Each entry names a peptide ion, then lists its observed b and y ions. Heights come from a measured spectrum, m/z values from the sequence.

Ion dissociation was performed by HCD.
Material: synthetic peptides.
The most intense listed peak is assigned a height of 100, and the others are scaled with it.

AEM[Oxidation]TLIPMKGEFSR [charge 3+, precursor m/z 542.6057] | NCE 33
[175.119, 7] = y1
[201.087, 72] = b2
[262.151, 2] = y2
[348.122, 5] = b3
[409.219, 10] = y3
[427.713, 3] = y7++
[449.170, 3] = b4
[476.239, 100] = y8++
[532.781, 23] = y9++
[538.262, 4] = y4
[562.254, 2] = b5
[589.324, 4] = y10++
[595.283, 47] = y5
[639.847, 14] = y11++
[675.338, 2] = b6
[713.365, 34] = y12++
[723.378, 30] = y6
[777.886, 3] = y13++
[854.419, 8] = y7
[951.472, 68] = y8
[1064.556, 6] = y9
[1177.640, 2] = y10

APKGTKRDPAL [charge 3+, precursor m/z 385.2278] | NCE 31
[132.102, 74] = y1
[169.097, 56] = b2
[203.139, 9] = y2
[300.192, 41] = y3
[427.746, 87] = b8++
[429.246, 36] = y8++
[476.272, 100] = b9++
[493.293, 75] = y9++
[511.791, 25] = b10++
[541.819, 37] = y10++
[571.320, 11] = y5
[699.415, 23] = y6
[800.462, 13] = y7
[854.484, 41] = b8
[857.484, 66] = y8
[985.579, 14] = y9

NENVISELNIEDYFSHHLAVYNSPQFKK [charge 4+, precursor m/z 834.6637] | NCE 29
[147.113, 5] = y1
[244.093, 100] = b2
[275.208, 4] = y2
[358.136, 61] = b3
[422.276, 3] = y3
[457.204, 61] = b4
[506.267, 4] = y8++
[570.288, 12] = b5
[591.319, 2] = y10++
[647.388, 9] = y5
[647.861, 2] = y11++
[657.320, 2] = b6
[716.391, 6] = y12++
[734.420, 8] = y6
[737.360, 7] = y18+++
[775.055, 6] = y19+++
[784.920, 5] = y13++
[786.363, 5] = b7
[813.069, 12] = y20+++
[828.436, 16] = y14++
[848.462, 9] = y7
[850.764, 15] = y21+++
[893.778, 8] = y22+++
[899.447, 5] = b8
[901.970, 15] = y15++
[922.789, 47] = y23+++
[960.484, 46] = y24+++
[983.502, 22] = y16++
[993.506, 7] = y25+++
[1011.526, 15] = y8
[1013.490, 7] = b9
[1031.521, 9] = y26+++
[1041.016, 30] = y17++
[1105.537, 68] = y18++
[1110.594, 11] = y9
[1162.079, 23] = y19++
[1163.061, 21] = b20++
[1181.631, 10] = y10
[1219.100, 45] = y20++
[1275.642, 18] = y21++
[1294.715, 6] = y11
[1340.164, 8] = y22++
[1383.680, 24] = y23++
[1431.774, 4] = y12
[1440.222, 11] = y24++

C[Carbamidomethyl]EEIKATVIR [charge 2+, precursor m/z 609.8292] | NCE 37
[175.119, 70] = y1
[290.081, 73] = b2
[419.123, 94] = b3
[488.319, 36] = y4
[559.356, 81] = y5
[687.451, 100] = y6
[800.535, 27] = y7
[929.578, 65] = y8

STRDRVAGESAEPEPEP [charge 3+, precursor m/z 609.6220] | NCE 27
[116.071, 30] = y1
[245.113, 1] = y2
[342.166, 15] = y3
[460.215, 1] = b4
[486.746, 1] = b9++
[530.263, 1] = b10++
[565.781, 1] = b11++
[568.261, 1] = y5
[616.316, 1] = b5
[630.302, 24] = b12++
[678.829, 1] = b13++
[743.350, 100] = b14++
[791.876, 2] = b15++
[856.398, 77] = b16++

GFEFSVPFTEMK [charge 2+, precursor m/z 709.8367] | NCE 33
[147.113, 6] = y1
[205.097, 48] = b2
[278.153, 8] = y2
[334.140, 19] = b3
[376.686, 3] = y6++
[407.196, 5] = y3
[426.220, 1] = y7++
[481.208, 1] = b4
[508.244, 11] = y4
[568.240, 2] = b5
[655.312, 4] = y5
[752.365, 100] = y6
[851.433, 13] = y7
[938.465, 23] = y8
[1085.534, 18] = y9
[1214.576, 5] = y10

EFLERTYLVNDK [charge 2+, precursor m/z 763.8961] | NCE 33
[147.113, 62] = y1
[262.140, 86] = y2
[277.118, 26] = b2
[376.183, 100] = y3
[388.701, 1] = b6++
[390.202, 4] = b3
[470.232, 3] = b7++
[475.251, 38] = y4
[504.777, 4] = y8++
[519.245, 3] = b4
[526.774, 6] = b8++
[569.299, 3] = y9++
[588.335, 15] = y5
[625.841, 8] = y10++
[675.346, 11] = b5
[699.375, 23] = y11++
[751.398, 5] = y6
[776.394, 10] = b6
[852.446, 7] = y7
[939.457, 39] = b7
[1008.547, 8] = y8
[1052.541, 86] = b8
[1137.590, 10] = y9
[1151.609, 77] = b9
[1250.674, 11] = y10
[1265.652, 37] = b10
[1380.679, 48] = b11

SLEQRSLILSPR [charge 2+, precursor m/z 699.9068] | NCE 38
[175.119, 39] = y1
[201.123, 43] = b2
[272.172, 34] = y2
[330.166, 9] = b3
[351.182, 2] = b6++
[359.204, 34] = y3
[407.725, 3] = b7++
[458.225, 3] = b4
[464.267, 2] = b8++
[471.298, 6] = y8++
[472.288, 32] = y4
[535.327, 100] = y9++
[585.372, 29] = y5
[599.849, 4] = y10++
[614.326, 14] = b5
[656.391, 3] = y11++
[698.456, 22] = y6
[701.358, 10] = b6
[785.488, 59] = y7
[814.442, 28] = b7
[927.526, 41] = b8
[1040.610, 22] = b9
[1127.642, 26] = b10
[1224.695, 4] = b11

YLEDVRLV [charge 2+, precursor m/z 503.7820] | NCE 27
[118.086, 2] = y1
[231.170, 2] = y2
[277.155, 21] = b2
[387.271, 4] = y3
[388.701, 1] = b6++
[406.197, 2] = b3
[422.250, 3] = y7++
[445.243, 1] = b7++
[486.340, 28] = y4
[521.224, 1] = b4
[601.367, 22] = y5
[730.409, 100] = y6
[776.394, 2] = b6
[843.493, 23] = y7
[889.478, 1] = b7

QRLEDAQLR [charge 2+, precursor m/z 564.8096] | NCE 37
[175.119, 50] = y1
[285.167, 13] = b2
[288.203, 7] = y2
[321.664, 2] = b5++
[357.182, 5] = b6++
[398.251, 3] = b3
[416.262, 6] = y3
[421.212, 3] = b7++
[422.730, 1] = y7++
[477.754, 1] = b8++
[487.299, 100] = y4
[500.780, 7] = y8++
[527.294, 13] = b4
[602.326, 33] = y5
[642.321, 70] = b5
[713.358, 25] = b6
[731.368, 29] = y6
[841.416, 32] = b7
[844.452, 49] = y7
[954.500, 8] = b8

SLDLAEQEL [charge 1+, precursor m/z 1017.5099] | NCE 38
[132.102, 10] = y1
[201.123, 54] = b2
[261.145, 1] = y2
[316.150, 100] = b3
[389.203, 1] = y3
[429.234, 5] = b4
[500.271, 4] = b5
[629.314, 1] = b6

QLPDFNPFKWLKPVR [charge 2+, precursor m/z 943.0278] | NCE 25
[175.119, 6] = y1
[242.150, 11] = b2
[371.240, 20] = y3
[499.335, 6] = y4
[612.419, 6] = y5
[716.417, 21] = y11++
[798.498, 5] = y6
[822.456, 100] = y13++
[1170.715, 19] = y9
[1284.758, 6] = y10
[1386.720, 6] = b11
[1431.826, 5] = y11
[1546.853, 5] = y12
[1643.906, 19] = y13

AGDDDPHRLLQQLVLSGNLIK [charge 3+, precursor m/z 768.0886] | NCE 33
[129.066, 5] = b2
[147.113, 23] = y1
[244.093, 10] = b3
[260.197, 16] = y2
[359.120, 8] = b4
[373.281, 4] = y3
[432.683, 28] = b8++
[474.147, 21] = b5
[487.324, 3] = y4
[489.225, 31] = b9++
[544.345, 13] = y5
[545.767, 19] = b10++
[571.199, 4] = b6
[609.797, 57] = b11++
[631.377, 39] = y6
[673.826, 100] = b12++
[708.258, 4] = b7
[730.368, 55] = b13++
[744.461, 64] = y7
[779.902, 24] = b14++
[798.004, 4] = y14++
[836.444, 8] = b15++
[843.530, 55] = y8
[864.359, 10] = b8
[908.471, 5] = b17++
[915.060, 35] = y16++
[956.614, 22] = y9
[965.492, 10] = b18++
[977.444, 9] = b9
[1022.035, 5] = b19++
[1084.672, 15] = y10
[1090.528, 21] = b10
[1212.731, 6] = y11
[1218.586, 12] = b11
[1346.645, 5] = b12
[1459.729, 4] = b13

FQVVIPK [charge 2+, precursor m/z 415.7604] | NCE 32
[147.113, 8] = y1
[228.663, 1] = y4++
[244.166, 100] = y2
[276.134, 25] = b2
[278.197, 1] = y5++
[342.226, 1] = y6++
[357.250, 10] = y3
[375.203, 8] = b3
[456.318, 4] = y4
[474.271, 2] = b4
[555.386, 9] = y5
[683.445, 2] = y6